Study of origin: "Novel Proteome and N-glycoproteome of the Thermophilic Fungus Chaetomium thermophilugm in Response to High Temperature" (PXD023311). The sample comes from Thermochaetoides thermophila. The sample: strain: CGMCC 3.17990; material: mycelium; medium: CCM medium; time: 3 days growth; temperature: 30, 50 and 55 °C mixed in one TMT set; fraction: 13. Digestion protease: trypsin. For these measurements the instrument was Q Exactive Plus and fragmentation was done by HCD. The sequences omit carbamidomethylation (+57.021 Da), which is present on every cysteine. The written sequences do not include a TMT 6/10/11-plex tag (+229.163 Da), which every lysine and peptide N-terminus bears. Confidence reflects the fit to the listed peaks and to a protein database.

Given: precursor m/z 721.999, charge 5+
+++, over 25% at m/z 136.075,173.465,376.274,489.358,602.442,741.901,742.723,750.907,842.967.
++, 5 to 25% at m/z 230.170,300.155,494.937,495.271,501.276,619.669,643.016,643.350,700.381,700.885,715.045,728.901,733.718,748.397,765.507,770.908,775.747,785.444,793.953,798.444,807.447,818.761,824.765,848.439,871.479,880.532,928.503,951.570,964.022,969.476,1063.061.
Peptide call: QAILIGHHGENTIAGNASQTVEALADYLIK
Probability correct: 90%
PTMs: only the fixed ones
Elemental formula: C154[13C]8H263N41[15N]2O49
Intensity explained: 73%
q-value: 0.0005
Organism: Chaetomium thermophilum
Residues the ladder does not order: Q1-N11, S18-T20, V21-L24
Assigned peaks:
y2	489.358
y1	376.274
b12-H2O++	741.901
Y immonium	136.075
b14++	842.967
b12++	750.907
y3	602.442
b16++	928.503
b17+++ isotope	643.350
b17++	964.022
b13++	807.447
y5	880.532
y6	951.570
y4	765.507
b13-H2O++	798.444
b11++ isotope	700.885
b11++	700.381
b15++	871.479
b17+++	643.016
whole tag	230.170
b20+++	748.397
int VEA	300.155
b19-NH3++	1063.061